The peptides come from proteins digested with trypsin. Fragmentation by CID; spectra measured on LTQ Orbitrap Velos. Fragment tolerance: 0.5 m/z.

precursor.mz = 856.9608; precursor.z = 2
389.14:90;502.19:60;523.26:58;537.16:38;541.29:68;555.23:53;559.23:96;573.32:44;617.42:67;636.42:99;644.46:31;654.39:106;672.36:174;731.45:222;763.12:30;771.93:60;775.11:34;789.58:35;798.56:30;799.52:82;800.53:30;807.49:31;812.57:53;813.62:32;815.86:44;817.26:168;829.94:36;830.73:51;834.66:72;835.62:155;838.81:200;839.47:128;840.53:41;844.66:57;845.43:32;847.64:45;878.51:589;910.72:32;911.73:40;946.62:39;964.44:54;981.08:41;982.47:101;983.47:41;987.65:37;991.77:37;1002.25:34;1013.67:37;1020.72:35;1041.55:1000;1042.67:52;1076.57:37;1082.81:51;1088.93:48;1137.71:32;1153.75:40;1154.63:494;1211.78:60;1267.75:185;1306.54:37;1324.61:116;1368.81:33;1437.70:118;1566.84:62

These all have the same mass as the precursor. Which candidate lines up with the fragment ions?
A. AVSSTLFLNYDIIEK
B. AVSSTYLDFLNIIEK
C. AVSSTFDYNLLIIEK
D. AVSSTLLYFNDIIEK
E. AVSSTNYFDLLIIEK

D, that is, AVSSTLLYFNDIIEK. b and y ions with a match: 12 for A, 10 for B, 9 for C, 18 for D and 10 for E.

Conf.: confident
Peak identities:
389.14 → y3+
502.19 → y4+
617.42 → y5+
731.45 → y6+
878.51 → y7+
1041.55 → y8+
1154.63 → y9+
1267.75 → y10+
1368.81 → y11+
771.93 → y13++
559.23 → b6+
672.36 → b7+
835.62 → b8+
982.47 → b9+
1211.78 → b11+
1324.61 → b12+
1437.70 → b13+
1566.84 → b14+
1137.71 → y9-NH3+
541.29 → b6-H2O+
654.39 → b7-H2O+
964.44 → b9-H2O+
644.46 → a7+
807.49 → a8+
983.47 → b9+ isotope
1042.67 → y8+ isotope